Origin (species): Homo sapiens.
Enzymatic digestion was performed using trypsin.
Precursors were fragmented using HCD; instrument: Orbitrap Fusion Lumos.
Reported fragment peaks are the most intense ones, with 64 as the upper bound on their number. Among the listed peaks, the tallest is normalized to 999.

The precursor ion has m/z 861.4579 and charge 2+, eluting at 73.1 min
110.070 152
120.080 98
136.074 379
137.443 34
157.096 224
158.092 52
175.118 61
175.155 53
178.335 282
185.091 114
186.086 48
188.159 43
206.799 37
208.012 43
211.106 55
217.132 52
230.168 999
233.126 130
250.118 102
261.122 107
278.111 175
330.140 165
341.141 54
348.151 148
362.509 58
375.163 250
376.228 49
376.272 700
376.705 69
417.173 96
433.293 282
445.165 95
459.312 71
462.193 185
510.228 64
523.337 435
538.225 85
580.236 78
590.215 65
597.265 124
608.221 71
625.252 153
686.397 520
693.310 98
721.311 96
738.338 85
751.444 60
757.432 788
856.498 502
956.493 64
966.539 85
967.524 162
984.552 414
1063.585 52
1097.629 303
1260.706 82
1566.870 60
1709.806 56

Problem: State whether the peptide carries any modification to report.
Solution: Yes. On the peptide: a TMT 6/10/11-plex tag on K12.

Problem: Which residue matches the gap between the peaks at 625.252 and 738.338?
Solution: A residue mass of 113.084, that of leucine or isoleucine (L/I), matches the observed gap of 113.086.

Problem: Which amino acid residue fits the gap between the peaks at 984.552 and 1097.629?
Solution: The spacing comes out at 113.077. That corresponds to leucine or isoleucine (L/I), residue mass 113.084.

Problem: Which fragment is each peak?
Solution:
y(1)	376.272
y(2)	523.337
y(3)	686.397
y(4)	757.432
y(5)	856.498
y(6)	984.552
y(7)	1097.629
y(8)	1260.706
b(2)	185.091
b(3)	348.151
b(4)	462.193
b(5)	625.252
b(6)	738.338
y(6)-NH3	967.524
b(3)-H2O	330.140
b(4)-NH3	445.165
b(5)-NH3	608.221
b(6)-NH3	721.311
a(2)	157.096
int. PY-CO	233.126
int. YN-CO	250.118
int. PY	261.122
int. YN	278.111
int. PYN	375.163
int. PYNY	538.225
imm F	120.080
imm Y	136.074
intact tag	230.168

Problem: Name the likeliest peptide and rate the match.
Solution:
1) SPYNYLQVAYFK[+229.1629]: firm, 99%